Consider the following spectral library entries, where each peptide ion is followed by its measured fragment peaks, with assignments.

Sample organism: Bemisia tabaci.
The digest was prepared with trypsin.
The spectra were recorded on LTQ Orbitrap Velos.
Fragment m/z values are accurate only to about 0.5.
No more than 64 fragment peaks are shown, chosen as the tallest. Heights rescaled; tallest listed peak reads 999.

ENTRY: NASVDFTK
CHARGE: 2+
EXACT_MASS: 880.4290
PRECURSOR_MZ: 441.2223
           n          m/e          int          ion
           1       141.10           21
           2       158.07           76           a2
           3       169.09           17
           4       175.16           12
           5       186.07          170           b2
           6       207.12           12
           7       215.16           23
           8       235.16           20
           9       243.10           13
          10       245.22           11
          11       248.29           13
          12       255.30           10
          13       273.22           26           b3
          14       295.33           12
          15       310.48           41
          16       338.43           10
          17       354.43           27
          18       384.59           24
          19       389.48           10
          20       394.02           38
          21       395.49           27
          22       406.44           11
          23       411.16           14
          24       414.56           14
          25       415.47           11
          26       419.18           12
          27       420.88           12
          28       422.63           13
          29       423.71          105
          30       424.49           73
          31       428.70           21
          32       429.57           59
          33       432.48          999 precursor-H2O 2+
          34       433.34           33
          35       434.54           30
          36       485.52           32
          37       502.92           16
          38       510.25           82           y4
          39       519.37           11
          40       530.83           29
          41       534.16           20
          42       539.87          110
          43       540.76           13
          44       546.46           14
          45       552.25           11
          46       567.21           16
          47       568.04           21
          48       589.89           50
          49       604.51           38
          50       609.30          173           y5
          51       610.33           22   y5 isotope
          52       611.53           14
          53       619.31           19
          54       634.26           11
          55       647.31           33
          56       666.31           44
          57       667.34           12
          58       678.42           17
          59       696.33          790           y6
          60       697.33           93   y6 isotope
          61       718.25           14
          62       735.25           10
          63       767.37           19
          64       777.30           69
Assignment confidence: firm, 99%

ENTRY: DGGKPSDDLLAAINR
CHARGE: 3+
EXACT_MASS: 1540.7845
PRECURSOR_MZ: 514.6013
           n          m/e          int          ion
           1       219.12           40
           2       247.12           51
           3       272.59           63
           4       289.28           84           y2
           5       329.67          114
           6       358.53          143
           7       402.46          443           y3
           8       403.49           72   y3 isotope
           9       408.07          205
          10       429.27          136
          11       443.50          163 y8 2+ or b9 2+
          12       473.38          541           y4
          13       474.37          144   y4 isotope
          14       485.70           47
          15       486.34           53
          16       490.82          100   b10-H2O 2+
          17       496.52           33
          18       497.35           63
          19       498.16           38
          20       499.94          999       b10 2+
          21       500.73           96
          22       503.33           94
          23       505.60          108
          24       506.45           96
          25       508.46           36
          26       526.40           94 y5-H2O or b11-H2O 2+
          27       527.37           44
          28       528.28           55
          29       535.43          568       b11 2+
          30       536.25           78
          31       542.29           40           b6
          32       544.27          742 y5 or y10 2+
          33       545.32          215
          34       561.52           47
          35       566.80          364
          36       570.90          672       b12 2+
          37       571.69           93
          38       573.90           69
          39       578.26           47
          40       581.88           43
          41       598.55           59
          42       603.12           44
          43       604.52          632
          44       614.10           38
          45       619.74           91
          46       622.48           39
          47       627.48          175       b13 2+
          48       628.27           50
          49       640.18           41
          50       641.29          145
          51       642.32           69
          52       652.78           46
          53       657.42          133     y6 or b7
          54       658.40           49
          55       695.75          107
          56       712.32           71
          57       713.32           37
          58       716.40           77
          59       772.30           53           b8
          60       783.36           36
          61       814.39           42
          62       885.32          294           b9
          63       886.30          127   b9 isotope
          64       998.30           47
Assignment confidence: firm, 99%

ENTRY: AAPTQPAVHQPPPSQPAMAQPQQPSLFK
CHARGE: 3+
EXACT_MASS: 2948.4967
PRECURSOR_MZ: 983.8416
           n          m/e          int          ion
           1       472.92           44        y8 2+
           2       591.33          184           y5
           3       592.30           82   y5 isotope
           4       683.46           50
           5       719.44           46
           6       722.14          289       y13 2+
           7       736.16           41           b8
           8       745.53          106   b15-H2O 2+
           9       754.48          195       b15 2+
          10       767.67           42
          11       829.59           42
          12       838.65           52       b17 2+
          13       839.44           54
          14       841.51           50
          15       859.41           67
          16       860.37           42
          17       868.46           55
          18       895.04           84   b18-H2O 2+
          19       903.82           70       b18 2+
          20       904.50          114
          21       926.33           93 y17 2+ or y8-H2O
          22       927.11          127
          23       930.72          202
          24       931.44           42
          25       932.56          121
          26       936.63          999       y26 3+
          27       939.59          234       b19 2+
          28       944.43          656           y8
          29       945.44          379   y8 isotope
          30       946.33           54
          31       966.48           80
          32       975.00          299       y18 2+
          33      1001.47          162          b10
          34      1002.47           66  b10 isotope
          35      1003.58          172       b20 2+
          36      1039.40           44
          37      1055.33           80
          38      1056.41           48
          39      1072.47           79           y9
          40      1073.44           42   y9 isotope
          41      1098.34           52
          42      1099.34           45
          43      1107.64           80
          44      1108.72          103
          45      1116.75           61
          46      1143.42          238          y10
          47      1144.46           90  y10 isotope
          48      1171.21           54
          49      1171.92           42
          50      1179.90          130       b23 2+
          51      1180.65          261
          52      1241.23          662       y23 2+
          53      1241.99          259
          54      1274.45           86          y11
          55      1275.48           50
          56      1328.43           46
          57      1329.30           45
          58      1365.55           44
          59      1402.56           88       b27 2+
          60      1442.50          240          y13
          61      1443.57          143  y13 isotope
          62      1444.50           65
          63      1507.62           92          b15
          64      1508.59          110
Assignment confidence: firm, 99%

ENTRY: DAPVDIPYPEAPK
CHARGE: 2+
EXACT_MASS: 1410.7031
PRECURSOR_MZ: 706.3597
           n          m/e          int          ion
           1       244.22           13
           2       312.34           36
           3       315.52           11
           4       383.55           17
           5       397.51           12
           6       425.42           41
           7       479.37           17
           8       480.29           35       b5-H2O
           9       487.26           11
          10       494.32           28
          11       498.21           40           b5
          12       522.20           39
          13       541.29           79           y5
          14       583.31           34           a6
          15       584.43           11
          16       592.39           28
          17       593.30           70       b6-H2O
          18       594.35           12 b6-H2O isotope
          19       604.98           15
          20       611.27          440           b6
          21       612.39           85   b6 isotope
          22       613.42          999       y11 2+
          23       614.22           18
          24       620.66           21
          25       633.94           28
          26       640.04           22
          27       644.65           12
          28       648.68           19
          29       668.15           18
          30       673.96           11
          31       684.49           22
          32       686.19           11
          33       687.49           24
          34       688.41           21
          35       689.50           13
          36       691.50           16
          37       692.46           26
          38       694.83           29
          39       696.68           51
          40       697.32           48 precursor-H2O 2+
          41       698.03           17
          42       749.51           15
          43       750.64           11
          44       793.46           16
          45       800.24           15
          46       801.37          851           y7
          47       802.35          197   y7 isotope
          48       806.33           12
          49       813.93           15
          50       819.17           13
          51       870.51           17
          52       871.38           42           b8
          53       872.33           20   b8 isotope
          54       907.32           18
          55       914.40           89           y8
          56       915.39           31   y8 isotope
          57       928.22           27
          58      1021.26           17
          59      1029.37           97           y9
          60      1030.43           33   y9 isotope
          61      1097.46           22          b10
          62      1128.48           12
          63      1168.35           33
          64      1169.37           12
Assignment confidence: firm, 99%

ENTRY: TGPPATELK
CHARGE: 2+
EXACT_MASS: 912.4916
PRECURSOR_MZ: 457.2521
           n          m/e          int          ion
           1       260.30           20
           2       378.65          999        y7 2+
           3       407.03           22
           4       432.59           10
           5       448.45           49 precursor-H2O 2+
           6       496.23           14
           7       531.62           14
           8       652.23           16
           9       658.33           59           y6
          10       659.33           18   y6 isotope
          11       755.41           43           y7
          12       756.38           15   y7 isotope
Assignment confidence: firm, 99%